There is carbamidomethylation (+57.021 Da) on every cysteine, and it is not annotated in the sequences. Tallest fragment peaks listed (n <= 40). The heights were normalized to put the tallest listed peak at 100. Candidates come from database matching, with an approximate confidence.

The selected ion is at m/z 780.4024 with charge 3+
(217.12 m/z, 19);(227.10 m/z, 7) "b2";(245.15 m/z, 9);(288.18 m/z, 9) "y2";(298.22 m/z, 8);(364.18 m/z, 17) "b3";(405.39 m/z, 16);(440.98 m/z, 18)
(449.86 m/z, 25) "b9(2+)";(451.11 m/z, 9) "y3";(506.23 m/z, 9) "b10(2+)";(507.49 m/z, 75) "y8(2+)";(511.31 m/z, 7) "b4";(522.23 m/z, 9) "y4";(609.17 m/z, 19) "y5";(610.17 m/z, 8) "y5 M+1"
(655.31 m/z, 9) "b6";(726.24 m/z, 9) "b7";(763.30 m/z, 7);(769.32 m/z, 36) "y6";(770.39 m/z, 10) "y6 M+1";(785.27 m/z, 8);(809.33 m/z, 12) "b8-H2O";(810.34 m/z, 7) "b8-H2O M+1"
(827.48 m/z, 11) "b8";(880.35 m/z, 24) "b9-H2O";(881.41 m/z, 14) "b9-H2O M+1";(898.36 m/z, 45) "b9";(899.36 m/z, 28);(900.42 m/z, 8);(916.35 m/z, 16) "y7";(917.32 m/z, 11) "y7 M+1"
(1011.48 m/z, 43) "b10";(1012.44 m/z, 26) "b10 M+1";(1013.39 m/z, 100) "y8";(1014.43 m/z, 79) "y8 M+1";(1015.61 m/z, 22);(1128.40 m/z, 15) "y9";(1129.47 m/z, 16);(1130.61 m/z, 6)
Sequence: ILHFGSATALLSDPFCSAYLR (0.99)
Calculated mass: 2338.1780 Da

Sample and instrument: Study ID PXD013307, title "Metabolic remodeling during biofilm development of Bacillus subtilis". Organism of origin: Bacillus subtilis subsp. subtilis NCIB 3610 = ATCC 6051 = DSM 10. Sample conditions: strain: NCIB 3610; material: pellicle biofilm cells; time: 32 h. The protease used was trypsin. Peptides were fragmented with HCD. Low-resolution MS/MS; allow 0.5 m/z on fragment masses.